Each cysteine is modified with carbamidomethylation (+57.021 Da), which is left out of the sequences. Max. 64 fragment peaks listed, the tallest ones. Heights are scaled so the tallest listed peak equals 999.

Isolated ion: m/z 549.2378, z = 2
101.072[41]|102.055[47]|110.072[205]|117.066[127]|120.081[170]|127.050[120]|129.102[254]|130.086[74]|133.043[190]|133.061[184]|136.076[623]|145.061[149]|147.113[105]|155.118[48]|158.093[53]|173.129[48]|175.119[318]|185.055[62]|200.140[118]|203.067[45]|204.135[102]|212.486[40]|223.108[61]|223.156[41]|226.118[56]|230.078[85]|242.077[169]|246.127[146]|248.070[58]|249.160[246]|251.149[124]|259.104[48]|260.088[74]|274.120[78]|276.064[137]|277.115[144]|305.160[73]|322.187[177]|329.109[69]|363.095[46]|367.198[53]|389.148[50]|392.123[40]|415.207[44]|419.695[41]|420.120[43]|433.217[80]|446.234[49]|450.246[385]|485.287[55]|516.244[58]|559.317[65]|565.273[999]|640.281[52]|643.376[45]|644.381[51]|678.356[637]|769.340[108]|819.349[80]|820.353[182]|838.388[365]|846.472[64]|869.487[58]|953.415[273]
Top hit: GSDCIDQFR (99%)
Modified residues: only the fixed ones
Calculated mass: 1096.4608 Da
Error: +0.3 ppm
Matched intensity: 58%
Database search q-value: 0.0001
Source protein: Mitochondrial intermembrane space import and assembly protein 40 (Chchd4, Q8VEA4)
Position in protein: 84-92
Species: Mus musculus
Measured neutral mass: 1096.461 Da
Peak identities: 101.072 (Q immonium), 117.066 (a2), 120.081 (F immonium), 127.050 (b2-H2O), 133.043 (C(cam) immonium), 145.061 (b2), 158.093 (y1-NH3), 175.119 (y1), 185.055 (internal SD-H2O), 203.067 (internal SD), 242.077 (b3-H2O), 246.127 (internal CI-CO), 248.070 (internal DC-CO), 260.088 (b3), 274.120 (internal CI), 276.064 (internal DC), 305.160 (y2-NH3), 322.187 (y2), 363.095 (internal SDC), 389.148 (internal DCI), 392.123 (a4), 419.695 (y6^2), 420.120 (b4), 433.217 (y3-NH3), 450.246 (y3), 565.273 (y4), 678.356 (y5), 838.388 (y6), 953.415 (y7)

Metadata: Taxon: Mus musculus. Experimental condition: genotype: wild type; material: kidney; extract: integral membrane fraction (carbonate-extracted); time: adult. The peptides come from proteins digested with trypsin.